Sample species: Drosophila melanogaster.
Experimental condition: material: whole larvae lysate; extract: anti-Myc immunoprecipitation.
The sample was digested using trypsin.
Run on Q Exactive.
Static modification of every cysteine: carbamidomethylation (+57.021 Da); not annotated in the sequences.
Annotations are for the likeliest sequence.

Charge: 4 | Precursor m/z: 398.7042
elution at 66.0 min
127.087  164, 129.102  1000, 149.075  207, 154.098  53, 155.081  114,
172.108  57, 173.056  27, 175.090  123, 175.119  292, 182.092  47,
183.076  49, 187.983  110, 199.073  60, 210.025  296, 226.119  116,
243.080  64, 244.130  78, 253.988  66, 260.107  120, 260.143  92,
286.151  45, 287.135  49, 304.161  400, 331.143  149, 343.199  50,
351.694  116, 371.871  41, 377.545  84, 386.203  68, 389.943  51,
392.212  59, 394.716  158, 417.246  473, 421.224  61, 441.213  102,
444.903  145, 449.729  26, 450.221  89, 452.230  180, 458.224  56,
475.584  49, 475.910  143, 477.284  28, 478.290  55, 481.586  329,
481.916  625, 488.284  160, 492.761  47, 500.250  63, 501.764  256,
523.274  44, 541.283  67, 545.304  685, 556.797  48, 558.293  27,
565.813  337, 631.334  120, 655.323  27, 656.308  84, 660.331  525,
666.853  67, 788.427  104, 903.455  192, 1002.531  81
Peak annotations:
m/z 175.119: y(1)
m/z 304.161: y(2)
m/z 417.246: y(3)
m/z 488.284: y(4)
m/z 545.304: y(5)
m/z 660.331: y(6)
m/z 788.427: y(7)
m/z 394.716: y(7)++
m/z 903.455: y(8)
m/z 452.230: y(8)++
m/z 1002.531: y(9)
m/z 501.764: y(9)++
m/z 565.813: y(10)++
m/z 377.545: y(10)+++
m/z 631.334: y(11)++
m/z 421.224: y(11)+++
m/z 666.853: y(12)++
m/z 444.903: y(12)+++
m/z 260.107: b(2)
m/z 331.143: b(3)
m/z 286.151: y(2)-H2O
m/z 287.135: y(2)-NH3
m/z 386.203: y(7)-NH3++
m/z 492.761: y(9)-H2O++
m/z 243.080: b(2)-NH3
m/z 458.224: b(8)-NH3++
m/z 173.056: internal DG
m/z 244.130: internal DK
m/z 260.143: internal MK
m/z 343.199: internal KVD
Matches:
1. MQAMKVDKDGALER | 99%
Modifications: none; Chemical formula: C65H114N20O22S2; Precursor mass error: +1.2 ppm; Matched intensity: 53%; Neutral mass: 1590.788 Da; Order not shown by the fragments: M1-Q2